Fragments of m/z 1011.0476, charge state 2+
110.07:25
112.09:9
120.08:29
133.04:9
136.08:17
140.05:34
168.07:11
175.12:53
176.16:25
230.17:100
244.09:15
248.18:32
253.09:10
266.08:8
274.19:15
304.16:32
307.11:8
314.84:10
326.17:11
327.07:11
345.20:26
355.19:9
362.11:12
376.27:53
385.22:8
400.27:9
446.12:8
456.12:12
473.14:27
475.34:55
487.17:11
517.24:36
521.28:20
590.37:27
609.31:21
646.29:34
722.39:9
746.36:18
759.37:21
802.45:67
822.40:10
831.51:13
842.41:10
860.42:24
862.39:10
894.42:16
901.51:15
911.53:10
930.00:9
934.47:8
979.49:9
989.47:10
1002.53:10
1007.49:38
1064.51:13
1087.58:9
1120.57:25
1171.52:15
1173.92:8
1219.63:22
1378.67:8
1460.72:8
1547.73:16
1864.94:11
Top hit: (tmt)-DGDEITFIVPDDVK(tmt) - 99%
Molecular formula: C85[13C]8H147N17[15N]2O30
Calculated monoisotopic mass: 2020.0770 Da
Mass error: +1.8 ppm
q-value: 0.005
Residues whose order the peaks leave open: G2-D3, P10-D11
Identified fragments:
y1 376.27
y2 475.34
y3 590.37
y5 802.45
y6 901.51
b1 345.20
b3 517.24
b4 646.29
b5 759.37
b6 860.42
b7 1007.49
b8 1120.57
b9 1219.63
b6-H2O 842.41
b7-H2O 989.47
a7 979.49
prec-NH3++ 1002.53
Imm-F 120.08
tag ion 230.17

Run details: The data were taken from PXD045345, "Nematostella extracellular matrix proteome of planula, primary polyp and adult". Organism(s): Nematostella vectensis. Conditions of this sample: material: decellularized mesoglea (extracellular matrix). Digest: trypsin. The peptides were measured on Q Exactive.